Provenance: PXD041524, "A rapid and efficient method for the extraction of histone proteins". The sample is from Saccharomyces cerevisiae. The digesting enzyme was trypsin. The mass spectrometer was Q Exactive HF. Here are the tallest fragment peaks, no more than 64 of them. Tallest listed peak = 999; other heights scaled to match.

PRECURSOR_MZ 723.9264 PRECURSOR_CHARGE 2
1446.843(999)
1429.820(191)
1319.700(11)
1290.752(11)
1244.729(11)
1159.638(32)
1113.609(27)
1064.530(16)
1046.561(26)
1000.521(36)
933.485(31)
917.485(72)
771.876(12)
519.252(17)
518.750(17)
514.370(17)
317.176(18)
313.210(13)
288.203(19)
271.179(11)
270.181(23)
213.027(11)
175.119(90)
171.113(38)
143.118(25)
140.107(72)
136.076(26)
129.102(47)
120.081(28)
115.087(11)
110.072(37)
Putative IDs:
1. RFQK[Propionyl]STELLIR - 0.40
Observed mass: 1445.838 Da
Explained peaks:
175.119 y1+
288.203 y2+
514.370 y4+
1290.752 y10+
933.485 b7+
1046.561 b8+
1159.638 b9+
271.179 y2-NH3+
313.210 y5-H2O++
1446.843 p+
120.081 imm. F